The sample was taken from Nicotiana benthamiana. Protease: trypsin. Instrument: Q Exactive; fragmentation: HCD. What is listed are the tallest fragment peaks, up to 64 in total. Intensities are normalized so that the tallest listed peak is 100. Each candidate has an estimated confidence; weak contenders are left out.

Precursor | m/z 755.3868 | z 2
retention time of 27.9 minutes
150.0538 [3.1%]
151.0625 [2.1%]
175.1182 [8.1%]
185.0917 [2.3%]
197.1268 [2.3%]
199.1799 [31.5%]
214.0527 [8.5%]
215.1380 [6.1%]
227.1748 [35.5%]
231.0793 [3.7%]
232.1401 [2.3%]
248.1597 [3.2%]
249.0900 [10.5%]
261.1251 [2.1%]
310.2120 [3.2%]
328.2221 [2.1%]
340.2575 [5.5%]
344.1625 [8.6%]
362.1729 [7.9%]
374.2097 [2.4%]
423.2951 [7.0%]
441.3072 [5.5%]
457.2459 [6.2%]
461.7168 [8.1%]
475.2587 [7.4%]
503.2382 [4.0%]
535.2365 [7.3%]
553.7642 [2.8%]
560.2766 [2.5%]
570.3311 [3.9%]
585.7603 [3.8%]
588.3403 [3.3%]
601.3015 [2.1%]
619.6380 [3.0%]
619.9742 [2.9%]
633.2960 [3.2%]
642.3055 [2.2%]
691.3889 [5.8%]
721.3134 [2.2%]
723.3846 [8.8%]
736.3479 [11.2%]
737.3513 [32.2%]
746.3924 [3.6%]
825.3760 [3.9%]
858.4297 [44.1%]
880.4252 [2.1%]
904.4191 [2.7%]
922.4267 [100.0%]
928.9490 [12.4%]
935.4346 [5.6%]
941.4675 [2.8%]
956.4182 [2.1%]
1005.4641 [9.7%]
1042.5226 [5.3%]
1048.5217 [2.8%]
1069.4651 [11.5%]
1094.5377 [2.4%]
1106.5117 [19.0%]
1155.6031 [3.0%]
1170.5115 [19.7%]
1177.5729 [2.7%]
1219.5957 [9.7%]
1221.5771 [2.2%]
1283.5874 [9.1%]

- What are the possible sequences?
  LIITM[Oxidation]PSSM[Oxidation]SLER
Probability: 99%

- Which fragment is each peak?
  175.1182 -> y1 +R, 825.3760 -> y7, 922.4267 -> y8 +P, 461.7168 -> y8^2+, 1069.4651 -> y9 +M[Oxidation], 535.2365 -> y9^2+, 1170.5115 -> y10 +T, 585.7603 -> y10^2+, 1283.5874 -> y11 +I, 642.3055 -> y11^2+, 227.1748 -> b2 +LI, 340.2575 -> b3 +I, 441.3072 -> b4 +T, 588.3403 -> b5 +M[Oxidation], 633.2960 -> y5-H2O, 721.3134 -> y6-NH3, 858.4297 -> y8-CH4SO, 904.4191 -> y8-H2O, 1005.4641 -> y9-CH4SO, 503.2382 -> y9-CH4SO^2+, 1106.5117 -> y10-CH4SO, 553.7642 -> y10-CH4SO^2+, 1219.5957 -> y11-CH4SO, 423.2951 -> b4-H2O, 570.3311 -> b5-H2O, 199.1799 -> a2, 723.3846 -> precursor-CH4SO^2+, 185.0917 -> internal PS, 197.1268 -> internal IT-H2O, 215.1380 -> internal IT, 231.0793 -> internal TM[Oxidation]-H2O, 249.0900 -> internal TM[Oxidation], 310.2120 -> internal IIT-H2O, 328.2221 -> internal IIT, 344.1625 -> internal ITM[Oxidation]-H2O, 362.1729 -> internal ITM[Oxidation], 475.2587 -> internal IITM[Oxidation]

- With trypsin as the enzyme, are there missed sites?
  No.

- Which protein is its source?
  Cysteine synthase (LOC104232801, A0A1U7X0M4, Nicotiana sylvestris), residues 195 to 207 (not unique: other genes encoding it, 4).

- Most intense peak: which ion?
  The ion y8 accounts for m/z 922.4267: the last 8 residues (PSSMSLER), charge 1+.